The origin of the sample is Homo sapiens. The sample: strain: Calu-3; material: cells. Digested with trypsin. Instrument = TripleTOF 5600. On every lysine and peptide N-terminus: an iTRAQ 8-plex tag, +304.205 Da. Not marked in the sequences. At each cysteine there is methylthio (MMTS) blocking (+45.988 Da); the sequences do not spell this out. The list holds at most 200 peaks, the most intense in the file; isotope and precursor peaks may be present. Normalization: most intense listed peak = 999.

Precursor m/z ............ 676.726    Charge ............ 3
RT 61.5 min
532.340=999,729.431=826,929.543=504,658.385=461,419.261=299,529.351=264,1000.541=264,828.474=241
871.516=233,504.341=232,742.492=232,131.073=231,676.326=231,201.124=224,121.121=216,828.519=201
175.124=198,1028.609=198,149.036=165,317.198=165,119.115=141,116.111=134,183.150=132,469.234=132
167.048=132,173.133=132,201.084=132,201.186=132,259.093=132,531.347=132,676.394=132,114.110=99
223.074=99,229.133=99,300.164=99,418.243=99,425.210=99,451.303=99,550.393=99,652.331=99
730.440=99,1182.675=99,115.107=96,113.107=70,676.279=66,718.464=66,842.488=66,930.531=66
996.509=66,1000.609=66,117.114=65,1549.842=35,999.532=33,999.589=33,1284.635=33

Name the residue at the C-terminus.
Arginine, written R.

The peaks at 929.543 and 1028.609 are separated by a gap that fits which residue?
The spacing comes out at 99.066. That corresponds to valine (V), residue mass 99.068.

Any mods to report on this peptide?
No, nothing to report.

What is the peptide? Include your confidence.
GGLPLEEVTVAEVLAAR
Estimated probability: 0.99

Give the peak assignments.
b3 = 532.340 | y7 = 729.431 | y9 = 929.543 | y6 = 658.385 | b2 = 419.261 | y5 = 529.351 | b6 = 871.516 | a3 = 504.341 | b5 = 742.492 | int VT = 201.124 | reporter ion = 121.121 | y10 = 1028.609 | y3 = 317.198 | reporter ion = 119.115 | reporter ion = 116.111 | int EE = 259.093 | reporter ion = 114.110 | y2-17 = 229.133 | y3-17 = 300.164 | y7 M+1 = 730.440 | b9-18 = 1182.675 | reporter ion = 115.107 | reporter ion = 113.107 | reporter ion = 117.114

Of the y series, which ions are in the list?
y3, y5, y6, y7, y9 and y10.